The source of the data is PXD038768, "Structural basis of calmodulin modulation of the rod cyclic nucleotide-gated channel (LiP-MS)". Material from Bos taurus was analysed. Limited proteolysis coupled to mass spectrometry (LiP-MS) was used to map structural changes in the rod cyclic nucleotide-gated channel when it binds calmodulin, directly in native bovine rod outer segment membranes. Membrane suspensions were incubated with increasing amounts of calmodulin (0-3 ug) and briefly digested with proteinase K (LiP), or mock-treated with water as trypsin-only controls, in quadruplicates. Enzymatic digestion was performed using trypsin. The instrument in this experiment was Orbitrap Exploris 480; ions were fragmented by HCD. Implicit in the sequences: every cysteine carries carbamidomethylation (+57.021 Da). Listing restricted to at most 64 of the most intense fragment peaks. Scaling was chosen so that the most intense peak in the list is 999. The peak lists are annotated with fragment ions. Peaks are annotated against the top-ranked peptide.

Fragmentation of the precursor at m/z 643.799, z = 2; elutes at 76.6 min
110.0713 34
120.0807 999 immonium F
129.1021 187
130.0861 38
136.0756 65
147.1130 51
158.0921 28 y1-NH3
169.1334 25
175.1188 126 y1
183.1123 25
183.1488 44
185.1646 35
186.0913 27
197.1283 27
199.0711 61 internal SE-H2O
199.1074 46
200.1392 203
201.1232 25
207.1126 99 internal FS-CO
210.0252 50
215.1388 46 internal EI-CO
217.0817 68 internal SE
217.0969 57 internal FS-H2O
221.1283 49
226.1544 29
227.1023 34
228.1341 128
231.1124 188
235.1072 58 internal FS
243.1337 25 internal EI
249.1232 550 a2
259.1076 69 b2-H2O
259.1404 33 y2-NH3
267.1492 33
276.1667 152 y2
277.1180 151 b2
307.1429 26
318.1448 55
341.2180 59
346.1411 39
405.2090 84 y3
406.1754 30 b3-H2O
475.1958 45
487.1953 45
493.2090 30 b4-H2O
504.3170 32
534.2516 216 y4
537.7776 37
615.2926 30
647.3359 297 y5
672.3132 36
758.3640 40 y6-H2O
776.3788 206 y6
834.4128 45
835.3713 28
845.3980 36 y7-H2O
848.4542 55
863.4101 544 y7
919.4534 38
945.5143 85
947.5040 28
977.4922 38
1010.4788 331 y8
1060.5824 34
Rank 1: EFFSEIEETR
Assignment confidence: 99%
PTMs: none
Calculated mass: 1285.5826 Da
Share of listed intensity explained: 67%
Bonds covered: 8 of 9
Protein's organism: Bos taurus
Measured neutral mass: 1285.583 Da